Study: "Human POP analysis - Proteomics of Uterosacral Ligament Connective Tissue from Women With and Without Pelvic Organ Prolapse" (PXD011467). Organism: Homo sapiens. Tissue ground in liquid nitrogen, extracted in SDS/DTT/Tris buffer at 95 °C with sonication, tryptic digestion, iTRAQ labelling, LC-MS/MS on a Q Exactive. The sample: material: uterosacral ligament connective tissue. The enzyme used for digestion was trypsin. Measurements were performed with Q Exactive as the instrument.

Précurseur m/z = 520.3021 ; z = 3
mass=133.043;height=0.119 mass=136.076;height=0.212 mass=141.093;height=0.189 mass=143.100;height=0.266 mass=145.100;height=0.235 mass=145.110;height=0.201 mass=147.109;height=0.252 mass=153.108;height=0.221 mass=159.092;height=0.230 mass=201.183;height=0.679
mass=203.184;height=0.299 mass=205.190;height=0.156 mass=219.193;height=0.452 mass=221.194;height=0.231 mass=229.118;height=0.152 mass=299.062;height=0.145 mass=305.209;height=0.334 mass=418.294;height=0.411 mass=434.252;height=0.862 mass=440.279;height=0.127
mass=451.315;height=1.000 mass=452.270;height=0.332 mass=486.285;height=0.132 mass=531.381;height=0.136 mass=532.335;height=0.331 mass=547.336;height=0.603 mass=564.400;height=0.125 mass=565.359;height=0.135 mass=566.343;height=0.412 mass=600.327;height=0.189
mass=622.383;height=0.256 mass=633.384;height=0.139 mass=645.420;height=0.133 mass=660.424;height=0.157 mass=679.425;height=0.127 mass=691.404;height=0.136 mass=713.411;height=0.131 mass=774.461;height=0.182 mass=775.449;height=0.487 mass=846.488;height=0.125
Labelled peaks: 305.21 intact tag, 434.25 b1, 451.32 y1, 547.34 b2, 566.34 y2, 660.42 b3, 713.41 y3, 775.45 b4, 846.49 b5
ID: (itraq8)-EILDAFDK(itraq8) - secure
PTMs: an iTRAQ 8-plex tag on the N-terminus and an iTRAQ 8-plex tag on K8
Elemental formula: C57[13C]14H115N15[15N]2O21
Error: -1.2 ppm
Bond coverage: 7 of 7
Source protein: Prosaposin (PSAP, P07602)
Position in protein: 337-344
Protein's organism: Homo sapiens
Measured neutral mass: 1557.884 Da
Residues whose order the peaks leave open: none